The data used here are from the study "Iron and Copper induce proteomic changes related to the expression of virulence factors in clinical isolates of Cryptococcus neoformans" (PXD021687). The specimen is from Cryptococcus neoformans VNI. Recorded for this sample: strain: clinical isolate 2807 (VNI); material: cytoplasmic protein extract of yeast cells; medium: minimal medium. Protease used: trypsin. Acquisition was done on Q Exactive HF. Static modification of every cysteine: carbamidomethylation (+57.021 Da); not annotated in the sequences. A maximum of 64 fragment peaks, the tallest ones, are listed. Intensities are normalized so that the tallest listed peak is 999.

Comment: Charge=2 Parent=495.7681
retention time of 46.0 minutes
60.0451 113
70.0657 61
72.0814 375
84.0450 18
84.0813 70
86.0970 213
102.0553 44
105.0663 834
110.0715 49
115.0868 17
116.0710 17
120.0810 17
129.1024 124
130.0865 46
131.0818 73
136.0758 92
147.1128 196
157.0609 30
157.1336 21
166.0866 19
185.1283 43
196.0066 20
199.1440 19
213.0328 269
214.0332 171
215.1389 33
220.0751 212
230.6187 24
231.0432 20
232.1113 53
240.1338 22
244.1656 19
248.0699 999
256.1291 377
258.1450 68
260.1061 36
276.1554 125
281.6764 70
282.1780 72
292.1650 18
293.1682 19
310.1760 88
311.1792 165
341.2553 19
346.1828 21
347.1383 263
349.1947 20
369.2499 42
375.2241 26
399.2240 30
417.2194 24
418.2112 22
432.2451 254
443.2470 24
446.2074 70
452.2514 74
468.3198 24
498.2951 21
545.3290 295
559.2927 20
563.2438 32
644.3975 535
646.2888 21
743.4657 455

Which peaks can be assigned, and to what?
60.0451 [a1], 72.0814 [imm. V], 84.0450 [imm. E-H2O], 84.0813 [imm. K-NH3], 86.0970 [imm. L/I], 102.0553 [imm. E], 129.1024 [y1-H2O], 130.0865 [y1-NH3], 147.1128 [y1], 199.1440 [VV internal], 220.0751 [a2], 232.1113 [CV-CO internal], 248.0699 [b2], 258.1450 [y2-H2O], 260.1061 [CV internal], 276.1554 [y2], 347.1383 [b3], 369.2499 [VVLG internal], 375.2241 [y3], 399.2240 [LGVE internal], 418.2112 [a4], 432.2451 [y4], 443.2470 [y8-H2O++], 446.2074 [b4], 452.2514 [y8++], 545.3290 [y5], 559.2927 [b5], 644.3975 [y6], 743.4657 [y7]

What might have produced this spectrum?
SCVVLGVEK 99%

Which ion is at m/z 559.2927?
m/z 559.2927 is labelled b5, which refers to the first 5 residues (SCVVL), charge 1+.

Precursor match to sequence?
Compared with the calculated m/z (495.7681), the error amounts to +0.1 ppm.